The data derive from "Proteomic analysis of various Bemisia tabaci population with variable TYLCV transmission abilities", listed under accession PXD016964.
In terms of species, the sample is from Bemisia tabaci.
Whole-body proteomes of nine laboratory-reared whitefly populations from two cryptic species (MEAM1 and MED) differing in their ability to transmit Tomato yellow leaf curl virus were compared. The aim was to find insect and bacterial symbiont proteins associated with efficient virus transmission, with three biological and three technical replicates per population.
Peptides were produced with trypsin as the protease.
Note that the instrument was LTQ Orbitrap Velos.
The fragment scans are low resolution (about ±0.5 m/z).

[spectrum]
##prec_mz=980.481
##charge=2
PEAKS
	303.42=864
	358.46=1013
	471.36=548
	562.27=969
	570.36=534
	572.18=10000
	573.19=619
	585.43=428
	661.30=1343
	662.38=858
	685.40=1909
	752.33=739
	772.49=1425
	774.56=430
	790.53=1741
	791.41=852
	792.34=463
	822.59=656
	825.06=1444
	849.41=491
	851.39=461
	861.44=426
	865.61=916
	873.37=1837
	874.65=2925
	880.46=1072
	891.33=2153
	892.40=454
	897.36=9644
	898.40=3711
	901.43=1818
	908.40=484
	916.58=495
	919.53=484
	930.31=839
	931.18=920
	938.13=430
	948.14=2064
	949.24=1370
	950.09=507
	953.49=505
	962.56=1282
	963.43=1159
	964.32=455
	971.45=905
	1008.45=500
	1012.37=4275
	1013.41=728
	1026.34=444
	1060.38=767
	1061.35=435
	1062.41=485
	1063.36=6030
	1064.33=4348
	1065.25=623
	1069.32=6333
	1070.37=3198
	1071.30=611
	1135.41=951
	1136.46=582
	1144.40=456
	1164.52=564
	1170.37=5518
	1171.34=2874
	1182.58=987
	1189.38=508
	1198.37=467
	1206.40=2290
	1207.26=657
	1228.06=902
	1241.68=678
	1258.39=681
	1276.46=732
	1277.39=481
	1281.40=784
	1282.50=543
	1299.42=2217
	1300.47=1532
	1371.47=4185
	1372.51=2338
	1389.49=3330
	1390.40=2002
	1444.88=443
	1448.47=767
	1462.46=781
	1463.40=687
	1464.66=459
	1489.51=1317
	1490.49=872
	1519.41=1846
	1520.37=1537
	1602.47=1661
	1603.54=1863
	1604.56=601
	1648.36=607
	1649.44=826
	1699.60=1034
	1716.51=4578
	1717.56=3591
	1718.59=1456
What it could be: {"VIVEGYETGN[Deamidated]PDDVLNPK": "highly likely"}
Mods: deamidation on N10; Formula: C86H134N20O32; Monoisotopic mass: 1958.9473 Da; Intensity explained: 56%; From protein: Tyrosine--tRNA ligase (BEMITA_LOCUS8040, A0A9P0ADE3); Protein positions: 475-492; Taxon: Bemisia tabaci
Labelled peaks: [(471.36, "y4"), (570.36, "y5"), (661.30, "b6"), (685.40, "y6"), (825.06, "y15 2+"), (873.37, "b8-H2O"), (891.33, "b8"), (892.40, "b8 isotope"), (897.36, "y8"), (898.40, "y8 isotope"), (930.31, "b9-H2O"), (948.14, "b9"), (949.24, "b9 isotope"), (971.45, "precursor-H2O 2+"), (1012.37, "y9"), (1013.41, "y9 isotope"), (1063.36, "b10"), (1064.33, "b10 isotope"), (1069.32, "y10"), (1070.37, "y10 isotope"), (1170.37, "y11"), (1171.34, "y11 isotope"), (1258.39, "b12-NH3"), (1281.40, "y12-H2O"), (1299.42, "y12"), (1300.47, "y12 isotope"), (1462.46, "y13"), (1463.40, "y13 isotope"), (1489.51, "b14"), (1490.49, "b14 isotope"), (1519.41, "y14"), (1520.37, "y14 isotope"), (1602.47, "b15"), (1603.54, "b15 isotope"), (1699.60, "b16-NH3"), (1716.51, "b16"), (1717.56, "b16 isotope")]